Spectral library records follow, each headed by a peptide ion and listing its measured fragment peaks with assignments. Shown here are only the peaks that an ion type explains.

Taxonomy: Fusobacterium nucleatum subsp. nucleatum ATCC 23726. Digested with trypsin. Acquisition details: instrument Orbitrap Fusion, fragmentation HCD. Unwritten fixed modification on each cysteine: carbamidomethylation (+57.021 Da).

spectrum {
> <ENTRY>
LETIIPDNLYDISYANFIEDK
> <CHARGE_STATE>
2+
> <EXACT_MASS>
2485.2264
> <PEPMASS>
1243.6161
#MZ	int [%]	ion
183.149	16.9	IP-CO internal
199.181	13.6	II-CO internal
211.145	13.5	IP internal
213.087	17.8	PD internal
215.139	32.2	a2
227.176	17.2	II internal
228.134	9.3	NL internal
243.134	55.0	b2
326.172	100.0	b3-H2O
327.130	34.3	PDN internal
344.182	85.7	b3
373.174	10.4	y3-H2O
429.271	16.2	a4
439.256	44.5	b4-H2O
440.214	23.6	IPDN internal
457.267	22.9	b4
504.267	15.9	y4
651.335	11.4	y5
718.306	26.0	PDNLYD internal
765.380	16.9	y6
836.417	23.3	y7
999.476	15.2	y8
1086.510	31.4	y9
1199.595	14.1	y10
1314.620	11.5	y11
1477.686	12.0	y12
1916.896	12.6	y16
}
ID confidence: 99%